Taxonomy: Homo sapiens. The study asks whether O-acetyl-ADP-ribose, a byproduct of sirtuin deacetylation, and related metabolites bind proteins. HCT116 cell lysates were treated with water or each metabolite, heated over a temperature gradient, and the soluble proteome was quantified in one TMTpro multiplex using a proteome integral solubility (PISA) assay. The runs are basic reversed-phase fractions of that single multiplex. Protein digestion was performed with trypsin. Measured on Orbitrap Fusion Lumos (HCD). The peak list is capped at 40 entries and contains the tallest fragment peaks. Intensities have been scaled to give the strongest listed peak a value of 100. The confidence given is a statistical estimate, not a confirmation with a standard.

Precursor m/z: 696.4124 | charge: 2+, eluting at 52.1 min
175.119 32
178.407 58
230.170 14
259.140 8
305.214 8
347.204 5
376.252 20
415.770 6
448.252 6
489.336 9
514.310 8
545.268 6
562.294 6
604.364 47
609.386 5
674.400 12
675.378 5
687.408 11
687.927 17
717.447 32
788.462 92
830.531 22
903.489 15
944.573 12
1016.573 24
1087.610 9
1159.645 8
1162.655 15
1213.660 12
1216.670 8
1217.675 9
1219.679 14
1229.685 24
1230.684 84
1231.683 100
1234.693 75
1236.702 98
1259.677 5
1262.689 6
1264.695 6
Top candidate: (+304.21)-ALDILNTATR
Estimated probability: 99%
Error: -0.2 ppm
Bonds covered: 8 of 9
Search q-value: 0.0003
Termini: one end was not made by the enzyme
Residues whose order the peaks leave open: A8-T9
Peak annotations: 175.119 [y1+] | 347.204 [y3+] | 448.252 [y4+] | 562.294 [y5+] | 675.378 [y6+] | 788.462 [y7+] | 903.489 [y8+] | 1016.573 [y9+] | 376.252 [b1+] | 489.336 [b2+] | 604.364 [b3+] | 717.447 [b4+] | 830.531 [b5+] | 944.573 [b6+] | 259.140 [y2-NH3+] | 545.268 [y5-NH3+] | 687.408 [parent-H2O++] | 305.214 [whole tag]